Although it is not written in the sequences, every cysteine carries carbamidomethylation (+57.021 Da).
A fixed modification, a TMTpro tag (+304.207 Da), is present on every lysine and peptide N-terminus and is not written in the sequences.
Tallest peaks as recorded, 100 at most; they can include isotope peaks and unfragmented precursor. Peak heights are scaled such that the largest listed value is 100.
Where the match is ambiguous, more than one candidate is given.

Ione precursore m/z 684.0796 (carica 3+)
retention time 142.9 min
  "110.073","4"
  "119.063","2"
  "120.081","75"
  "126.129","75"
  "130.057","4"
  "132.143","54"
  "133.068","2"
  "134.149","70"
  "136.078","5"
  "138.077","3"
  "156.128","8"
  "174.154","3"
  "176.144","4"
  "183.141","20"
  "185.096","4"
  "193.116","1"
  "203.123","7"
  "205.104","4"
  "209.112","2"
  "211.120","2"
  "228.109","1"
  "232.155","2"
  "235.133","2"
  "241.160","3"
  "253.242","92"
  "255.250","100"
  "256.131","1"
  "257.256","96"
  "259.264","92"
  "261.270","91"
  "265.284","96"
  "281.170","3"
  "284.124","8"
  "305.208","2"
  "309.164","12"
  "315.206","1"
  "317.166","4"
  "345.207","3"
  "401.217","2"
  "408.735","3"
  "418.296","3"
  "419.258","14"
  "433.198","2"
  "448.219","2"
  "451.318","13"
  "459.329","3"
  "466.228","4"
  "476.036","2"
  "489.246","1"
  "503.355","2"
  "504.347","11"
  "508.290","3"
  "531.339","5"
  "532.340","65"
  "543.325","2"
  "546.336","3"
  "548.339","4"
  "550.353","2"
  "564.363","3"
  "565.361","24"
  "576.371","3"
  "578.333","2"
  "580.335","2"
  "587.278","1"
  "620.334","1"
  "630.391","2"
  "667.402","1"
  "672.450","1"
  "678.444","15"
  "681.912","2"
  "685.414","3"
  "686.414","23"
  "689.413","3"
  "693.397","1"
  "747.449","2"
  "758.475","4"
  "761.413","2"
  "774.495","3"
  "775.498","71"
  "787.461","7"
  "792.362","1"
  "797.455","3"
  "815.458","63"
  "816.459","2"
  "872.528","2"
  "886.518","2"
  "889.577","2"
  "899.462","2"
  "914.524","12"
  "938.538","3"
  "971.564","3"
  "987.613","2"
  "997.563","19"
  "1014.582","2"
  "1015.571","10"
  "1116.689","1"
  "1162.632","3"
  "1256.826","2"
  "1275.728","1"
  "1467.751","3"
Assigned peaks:
451.32 y1 +K
565.36 y2 +N
678.44 y3 +L
775.50 y4 +P
419.26 b1 +N
532.34 b2 +L
686.41 b4 +PG
815.46 b5 +E
914.52 b6 +V
1015.57 b7 +T
1162.63 b8 +F
1275.73 b9 +L
548.34 y2-NH3
758.48 y4-NH3
997.56 b7-H2O
504.35 a2
787.46 a5
284.12 internal PGE
120.08 imm(F)
126.13 reporter ion
132.14 reporter ion
134.15 reporter ion
816.46 b5 isotope
What it could be:
* NLPGEVTFLPLNK, 99%
Theoretical neutral mass: 2049.2120 Da; Precursor error: +2.4 ppm; Matched intensity: 45%; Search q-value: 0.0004; Neutral mass: 2049.217 Da; Termini: one end was not made by the enzyme; Order not fixed by the main ion series: P3-G4

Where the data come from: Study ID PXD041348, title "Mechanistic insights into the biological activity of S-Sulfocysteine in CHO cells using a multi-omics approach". The sample was obtained from Cricetulus griseus. Cleaved with trypsin. Measurements were performed with timsTOF Pro as the instrument.